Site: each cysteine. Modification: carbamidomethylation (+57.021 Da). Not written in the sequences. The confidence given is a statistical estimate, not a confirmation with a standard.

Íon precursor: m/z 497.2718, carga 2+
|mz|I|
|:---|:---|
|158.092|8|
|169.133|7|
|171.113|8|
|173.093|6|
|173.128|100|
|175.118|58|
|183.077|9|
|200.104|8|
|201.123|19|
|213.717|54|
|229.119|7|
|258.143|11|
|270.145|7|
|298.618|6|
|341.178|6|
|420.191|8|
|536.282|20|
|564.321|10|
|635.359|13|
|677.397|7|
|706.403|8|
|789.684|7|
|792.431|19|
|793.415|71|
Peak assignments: 175.118 (y1) | 536.282 (y4) | 635.359 (y5) | 793.415 (y7) | 201.123 (b2) | 158.092 (y1-NH3) | 420.191 (y3-NH3) | 270.145 (b3-H2O) | 341.178 (b4-H2O) | 173.128 (a2) | 171.113 (AV internal) | 258.143 (SAV internal)
Call: SISAVVFDR (99%)
Modified residues: none
Calculated monoisotopic mass: 992.5291 Da
Precursor mass error: -0.0 ppm
Bonds covered: 4 of 8
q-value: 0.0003
Source protein: Phosphatase Rv3376 (Rv3376, P9WMS5)
Residues: 2-10
Taxon: Mycobacterium tuberculosis
Observed mass: 992.529 Da

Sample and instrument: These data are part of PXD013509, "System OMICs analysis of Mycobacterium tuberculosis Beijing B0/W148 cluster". The sample material stems from Mycobacterium tuberculosis. Experimental condition: material: cells; medium: Middlebrook 7H9 with OADC; extract: whole-cell lysate, in-gel trypsin digest. Digest: trypsin. MS instrument: Q Exactive.